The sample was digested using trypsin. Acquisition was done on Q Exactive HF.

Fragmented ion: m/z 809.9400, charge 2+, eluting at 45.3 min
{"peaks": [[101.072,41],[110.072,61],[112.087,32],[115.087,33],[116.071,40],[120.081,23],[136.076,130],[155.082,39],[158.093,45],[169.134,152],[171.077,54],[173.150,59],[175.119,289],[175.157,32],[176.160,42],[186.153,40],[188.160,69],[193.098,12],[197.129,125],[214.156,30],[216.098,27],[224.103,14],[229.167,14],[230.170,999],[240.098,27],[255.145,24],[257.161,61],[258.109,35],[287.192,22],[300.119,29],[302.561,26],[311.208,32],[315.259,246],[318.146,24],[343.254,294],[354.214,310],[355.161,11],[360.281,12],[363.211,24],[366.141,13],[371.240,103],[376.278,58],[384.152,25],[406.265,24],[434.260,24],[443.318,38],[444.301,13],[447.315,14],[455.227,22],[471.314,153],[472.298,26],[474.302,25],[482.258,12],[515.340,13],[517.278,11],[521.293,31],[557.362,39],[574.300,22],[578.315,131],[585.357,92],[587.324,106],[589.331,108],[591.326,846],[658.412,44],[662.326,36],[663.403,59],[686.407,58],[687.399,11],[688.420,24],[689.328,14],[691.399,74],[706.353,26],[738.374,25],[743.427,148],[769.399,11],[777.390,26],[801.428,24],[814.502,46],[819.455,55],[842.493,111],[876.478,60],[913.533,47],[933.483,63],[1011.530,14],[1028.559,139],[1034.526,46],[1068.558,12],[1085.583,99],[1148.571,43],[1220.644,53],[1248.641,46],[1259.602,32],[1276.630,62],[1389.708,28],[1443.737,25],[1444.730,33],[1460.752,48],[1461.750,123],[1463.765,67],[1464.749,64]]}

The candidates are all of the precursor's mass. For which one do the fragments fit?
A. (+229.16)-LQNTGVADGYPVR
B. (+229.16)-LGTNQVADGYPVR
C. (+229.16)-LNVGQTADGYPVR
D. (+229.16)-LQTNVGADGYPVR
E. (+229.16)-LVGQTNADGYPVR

(+229.16)-LQNTGVADGYPVR (A). A count of matched b and y ions gives 19 for A, 13 for B, 12 for C, 16 for D and 12 for E.

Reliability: good, 90%
Fragment annotation: imm Q 101.072 | imm R-17 112.087 | imm Y 136.076 | y1-17 158.093 | int PV-28 169.134 | y1 175.119 | int PV 197.129 | int NT 216.098 | intact tag 230.170 | y2-17 257.161 | a1 315.259 | int GYP 318.146 | b1 343.254 | y3-17 354.214 | y3 371.240 | a2 443.318 | b2 471.314 | y4-17 517.278 | a3 557.362 | y5-17 574.300 | b3 585.357 | y5 591.326 | a4 658.412 | b4 686.407 | y6-17 689.328 | y6 706.353 | b5 743.427 | y7 777.390 | parent-17^2 801.428 | a6 814.502 | b6 842.493 | b7 913.533 | y9 933.483 | b8-17 1011.530 | b8 1028.559 | y10 1034.526 | b9-17 1068.558 | b9 1085.583 | y11 1148.571 | a10 1220.644 | b10 1248.641 | y12-17 1259.602 | y12 1276.630